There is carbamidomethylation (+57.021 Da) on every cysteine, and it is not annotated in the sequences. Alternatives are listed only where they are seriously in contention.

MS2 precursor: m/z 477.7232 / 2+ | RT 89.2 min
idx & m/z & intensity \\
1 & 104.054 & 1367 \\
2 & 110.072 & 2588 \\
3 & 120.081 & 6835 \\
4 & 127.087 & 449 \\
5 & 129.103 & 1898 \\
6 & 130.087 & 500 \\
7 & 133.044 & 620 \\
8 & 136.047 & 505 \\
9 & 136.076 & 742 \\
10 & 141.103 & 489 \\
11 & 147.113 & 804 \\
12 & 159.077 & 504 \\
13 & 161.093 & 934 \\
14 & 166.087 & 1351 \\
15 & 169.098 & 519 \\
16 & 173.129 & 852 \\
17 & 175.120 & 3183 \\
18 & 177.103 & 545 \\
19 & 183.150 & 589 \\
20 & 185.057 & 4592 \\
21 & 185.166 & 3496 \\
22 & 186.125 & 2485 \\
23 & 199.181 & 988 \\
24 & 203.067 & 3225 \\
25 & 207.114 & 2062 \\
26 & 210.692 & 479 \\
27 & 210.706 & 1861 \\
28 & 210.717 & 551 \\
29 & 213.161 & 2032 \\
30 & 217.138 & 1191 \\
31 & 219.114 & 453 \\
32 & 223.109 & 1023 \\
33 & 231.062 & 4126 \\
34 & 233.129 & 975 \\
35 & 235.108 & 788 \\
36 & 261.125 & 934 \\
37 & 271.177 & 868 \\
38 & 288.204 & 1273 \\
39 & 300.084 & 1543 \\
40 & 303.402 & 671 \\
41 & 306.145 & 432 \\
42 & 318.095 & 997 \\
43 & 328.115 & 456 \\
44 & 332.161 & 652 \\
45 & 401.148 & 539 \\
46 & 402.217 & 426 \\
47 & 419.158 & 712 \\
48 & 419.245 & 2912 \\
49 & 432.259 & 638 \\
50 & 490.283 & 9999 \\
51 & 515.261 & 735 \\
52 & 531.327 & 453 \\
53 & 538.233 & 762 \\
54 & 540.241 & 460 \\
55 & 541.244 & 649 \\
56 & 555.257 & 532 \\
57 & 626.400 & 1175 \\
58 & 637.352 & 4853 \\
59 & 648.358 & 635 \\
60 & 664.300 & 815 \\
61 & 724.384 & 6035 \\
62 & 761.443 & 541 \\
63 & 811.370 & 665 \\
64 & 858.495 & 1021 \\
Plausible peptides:
1. DDSFAMIR (confidence 99%)
Modified residues: none | Chemical formula: C40H63N11O14S | Cleavages seen: 6 of 7 | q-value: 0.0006 | Cleavage: one end was not made by the enzyme | Order taken from the database: none
Assignments: 104.054 = M immonium, 120.081 = F immonium, 175.120 = y(1), 203.067 = a(2), 207.114 = int SF-CO, 219.114 = int FA, 231.062 = b(2), 235.108 = int SF, 271.177 = y(2)-NH3, 288.204 = y(2), 300.084 = b(3)-H2O, 306.145 = int SFA, 318.095 = b(3), 402.217 = y(3)-NH3, 419.245 = y(3), 490.283 = y(4), 637.352 = y(5), 724.384 = y(6)

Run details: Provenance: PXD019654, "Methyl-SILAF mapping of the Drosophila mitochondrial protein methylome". Derived from Drosophila melanogaster. The protease here was trypsin. Fragmented by HCD.